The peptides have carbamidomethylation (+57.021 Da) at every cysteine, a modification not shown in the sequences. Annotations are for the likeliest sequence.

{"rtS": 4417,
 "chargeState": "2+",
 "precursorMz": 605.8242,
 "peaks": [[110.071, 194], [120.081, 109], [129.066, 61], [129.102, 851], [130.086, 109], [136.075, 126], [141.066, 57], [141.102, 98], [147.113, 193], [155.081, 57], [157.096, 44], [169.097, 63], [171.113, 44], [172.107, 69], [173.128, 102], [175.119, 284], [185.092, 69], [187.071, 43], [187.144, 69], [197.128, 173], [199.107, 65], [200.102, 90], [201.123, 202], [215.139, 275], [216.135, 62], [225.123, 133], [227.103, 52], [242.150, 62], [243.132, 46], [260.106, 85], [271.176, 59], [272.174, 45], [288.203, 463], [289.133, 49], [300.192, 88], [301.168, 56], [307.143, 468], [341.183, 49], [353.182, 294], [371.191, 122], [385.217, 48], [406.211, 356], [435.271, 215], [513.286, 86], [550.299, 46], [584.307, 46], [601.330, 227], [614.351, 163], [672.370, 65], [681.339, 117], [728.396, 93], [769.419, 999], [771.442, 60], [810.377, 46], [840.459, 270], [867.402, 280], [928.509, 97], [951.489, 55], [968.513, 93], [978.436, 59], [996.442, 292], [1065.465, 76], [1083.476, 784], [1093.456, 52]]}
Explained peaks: 175.119 is y1 | 215.139 is a2 | 225.123 is b2-H2O | 243.132 is b2 | 271.176 is y2-NH3 | 288.203 is y2 | 301.168 is y5^2+ | 353.182 is b3-H2O | 371.191 is b3 | 385.217 is y7^2+ | 584.307 is y5-NH3 | 601.330 is y5 | 672.370 is y6 | 769.419 is y7 | 840.459 is y8 | 951.489 is y9-NH3 | 968.513 is y9
Peptide matches: {"EIQAPAPTDIR": "near certain"}
Modifications: none
Calculated mass: 1209.6354 Da
Precursor mass error: -1.2 ppm
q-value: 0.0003
From protein: U3 small nucleolar RNA-interacting protein 2 (Rrp9, Q91WM3)
Location: 130-140
Likely also present: KSEGEMDFLR (2+, m/z 606.29): 216.135 is b2 | 435.271 is y3 | 550.299 is y4 | 681.339 is y5 | 810.377 is y6 | 867.402 is y7 | 996.442 is y8 | 1083.476 is y9

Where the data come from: The sample material stems from Mus musculus. Proteins were proteolysed with trypsin. Run on Orbitrap Exploris 480, fragmented with HCD.